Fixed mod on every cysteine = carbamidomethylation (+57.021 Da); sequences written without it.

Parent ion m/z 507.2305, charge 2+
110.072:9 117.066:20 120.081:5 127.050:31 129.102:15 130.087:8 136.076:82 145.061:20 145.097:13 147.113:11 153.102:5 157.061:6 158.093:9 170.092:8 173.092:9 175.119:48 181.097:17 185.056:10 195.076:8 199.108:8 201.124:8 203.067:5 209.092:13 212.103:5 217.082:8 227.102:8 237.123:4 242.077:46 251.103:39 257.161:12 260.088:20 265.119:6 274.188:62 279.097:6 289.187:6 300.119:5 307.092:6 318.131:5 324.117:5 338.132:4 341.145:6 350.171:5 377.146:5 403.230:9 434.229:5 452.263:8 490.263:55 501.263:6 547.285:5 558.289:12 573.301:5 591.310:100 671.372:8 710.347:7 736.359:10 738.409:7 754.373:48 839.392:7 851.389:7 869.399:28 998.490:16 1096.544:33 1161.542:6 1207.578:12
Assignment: GSDYTSEVR, 99%
Modifications: none
Calculated mass: 1012.4462 Da
Matched intensity: 68%
Cleavages seen: 7 of 8
Precursor neutral mass: 1012.446 Da
Fragment ions: a2 = 117.066 | b2-H2O = 127.050 | immonium Y = 136.076 | b2 = 145.061 | y1-NH3 = 158.093 | y1 = 175.119 | int(SD-H2O) = 185.056 | int(SD) = 203.067 | int(SE) = 217.082 | y4-NH3++ = 237.123 | b3-H2O = 242.077 | int(DY-CO) = 251.103 | y2-NH3 = 257.161 | b3 = 260.088 | int(YT) = 265.119 | y2 = 274.188 | int(DY) = 279.097 | int(TSE-H2O) = 300.119 | int(TSE) = 318.131 | y3 = 403.230 | y4 = 490.263 | y5-H2O = 573.301 | y5 = 591.310 | y6-H2O = 736.359 | y6 = 754.373 | y7-H2O = 851.389 | y7 = 869.399

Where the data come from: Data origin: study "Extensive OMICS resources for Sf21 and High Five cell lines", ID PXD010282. Species in the dataset: Spodoptera frugiperda and Trichoplusia ni. Conditions of this sample: strain: Sf21; material: cells; extract: tryptic peptides, high pH reversed-phase prefractionated; method: MaxQuant Andromeda peak list, HCD FTMS. Enzyme: trypsin. Peaks come from MaxQuant's processed lists, in which most multiply charged fragments are given as 1+.